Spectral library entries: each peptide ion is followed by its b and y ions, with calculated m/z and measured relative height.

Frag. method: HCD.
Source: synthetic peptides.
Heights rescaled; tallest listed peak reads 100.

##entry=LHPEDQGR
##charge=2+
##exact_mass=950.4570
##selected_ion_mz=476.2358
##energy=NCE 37
# ProductMz, rel_int, Annotation
175.119, 9, y1
251.150, 55, b2
351.164, 8, y6^2
360.199, 29, y3
419.694, 6, y7^2
475.226, 8, y4
604.269, 3, y5
701.321, 100, y6

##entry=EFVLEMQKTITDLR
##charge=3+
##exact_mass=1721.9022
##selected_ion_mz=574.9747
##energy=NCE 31
# ProductMz, rel_int, Annotation
175.119, 6, y1
252.642, 1, y4^2
277.118, 18, b2
288.203, 100, y2
376.187, 4, b3
403.230, 6, y3
423.756, 8, y7^2
487.785, 5, y8^2
504.278, 34, y4
553.305, 36, y9^2
617.362, 18, y5
617.827, 57, y10^2
674.369, 97, y11^2
718.409, 38, y6
723.903, 49, y12^2
797.437, 2, y13^2
846.504, 20, y7
974.563, 9, y8
1105.603, 5, y9
1234.646, 2, y10

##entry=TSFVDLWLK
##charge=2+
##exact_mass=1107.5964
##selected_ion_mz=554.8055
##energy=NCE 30
# ProductMz, rel_int, Annotation
147.113, 19, y1
189.087, 55, b2
260.197, 16, y2
336.155, 9, b3
446.276, 19, y3
460.766, 10, y7^2
559.360, 21, y4
674.387, 71, y5
773.456, 86, y6
920.524, 100, y7
1007.556, 28, y8

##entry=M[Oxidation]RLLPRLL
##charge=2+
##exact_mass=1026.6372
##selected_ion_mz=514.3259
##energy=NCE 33
# ProductMz, rel_int, Annotation
132.102, 22, y1
245.186, 18, y2
304.144, 9, b2
392.237, 55, b6^2
401.287, 2, y3
417.228, 4, b3
440.808, 25, y7^2
448.779, 11, b7^2
498.340, 100, y4
530.312, 47, b4
611.424, 48, y5
724.508, 86, y6

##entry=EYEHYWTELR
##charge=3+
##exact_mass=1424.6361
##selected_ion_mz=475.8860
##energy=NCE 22
# ProductMz, rel_int, Annotation
175.119, 5, y1
209.126, 1, y3^2
259.650, 14, y4^2
288.203, 34, y2
293.113, 1, b2
352.690, 3, y5^2
417.246, 64, y3
434.222, 2, y6^2
502.751, 19, y7^2
518.293, 100, y4
567.272, 23, y8^2
648.804, 7, y9^2
704.373, 6, y5
867.436, 4, y6
908.357, 1, b6

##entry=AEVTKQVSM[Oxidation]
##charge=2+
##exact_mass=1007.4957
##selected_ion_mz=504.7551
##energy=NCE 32
# ProductMz, rel_int, Annotation
166.053, 69, y1
201.087, 100, b2
253.085, 54, y2
300.155, 9, b3
352.154, 4, y3
401.203, 7, b4
480.212, 7, y4
529.298, 2, b5
608.307, 27, y5
657.357, 13, b6
709.355, 63, y6
756.425, 9, b7
808.423, 42, y7
843.457, 6, b8

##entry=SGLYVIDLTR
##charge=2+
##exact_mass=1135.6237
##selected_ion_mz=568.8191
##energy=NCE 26
# ProductMz, rel_int, Annotation
145.061, 2, b2
175.119, 3, y1
258.145, 47, b3
276.167, 4, y2
309.184, 1, y5^2
358.719, 1, y6^2
389.251, 9, y3
421.208, 25, b4
440.250, 7, y7^2
496.792, 3, y8^2
504.278, 30, y4
520.277, 19, b5
525.303, 1, y9^2
617.362, 100, y5
633.361, 3, b6
716.430, 93, y6
748.388, 1, b7
861.472, 1, b8
879.493, 76, y7
992.578, 2, y8
1049.599, 1, y9

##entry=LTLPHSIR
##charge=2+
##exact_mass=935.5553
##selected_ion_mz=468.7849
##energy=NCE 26
# ProductMz, rel_int, Annotation
175.119, 3, y1
215.139, 17, b2
256.651, 13, y4^2
288.203, 1, y2
305.177, 55, y5^2
328.223, 1, b3
361.719, 25, y6^2
375.235, 6, y3
412.243, 7, y7^2
512.294, 8, y4
562.335, 1, b5
609.347, 100, y5
722.431, 19, y6
823.478, 9, y7

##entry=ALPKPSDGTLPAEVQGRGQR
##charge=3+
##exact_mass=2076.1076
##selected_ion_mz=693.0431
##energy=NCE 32
# ProductMz, rel_int, Annotation
175.119, 1, y1
185.128, 2, b2
360.199, 1, y3
400.728, 2, y7^2
549.294, 3, y10^2
605.836, 2, y11^2
639.340, 1, b13^2
656.360, 1, y12^2
684.871, 21, y13^2
742.384, 5, y14^2
785.900, 7, y15^2
834.427, 100, y16^2
898.474, 4, y17^2
947.000, 14, y18^2
1097.581, 1, y10

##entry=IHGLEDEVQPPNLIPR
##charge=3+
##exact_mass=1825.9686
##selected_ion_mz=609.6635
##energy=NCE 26
# ProductMz, rel_int, Annotation
175.119, 1, y1
251.150, 4, b2
272.172, 10, y2
333.166, 1, b6^2
355.221, 6, y6^2
385.256, 3, y3
397.688, 7, b7^2
403.748, 100, y7^2
421.256, 1, b4
447.222, 6, b8^2
498.340, 1, y4
511.251, 2, b9^2
550.298, 3, b5
581.833, 4, y10^2
612.383, 2, y5
639.346, 1, y11^2
665.325, 5, b6
703.867, 1, y12^2
709.436, 17, y6
794.368, 46, b7
806.488, 72, y7
893.436, 26, b8
934.547, 6, y8
1021.495, 30, b9

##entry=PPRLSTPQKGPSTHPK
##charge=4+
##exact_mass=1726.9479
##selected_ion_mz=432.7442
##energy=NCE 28
# ProductMz, rel_int, Annotation
147.113, 10, y1
244.166, 37, y2
326.692, 9, b6^2
333.682, 10, y6^2
362.193, 17, y7^2
426.240, 6, y8^2
439.248, 9, b8^2
495.604, 13, b14^3
503.296, 8, b9^2
538.796, 17, y10^2
544.306, 100, y15^3
569.304, 9, y5
652.378, 6, b6
666.357, 15, y6
674.373, 9, b13^2
723.378, 20, y7

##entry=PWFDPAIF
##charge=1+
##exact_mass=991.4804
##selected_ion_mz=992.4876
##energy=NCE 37
# ProductMz, rel_int, Annotation
166.086, 7, y1
279.170, 17, y2
284.139, 100, b2
431.208, 18, b3
447.260, 6, y4
546.235, 36, b4
643.287, 4, b5
714.325, 3, b6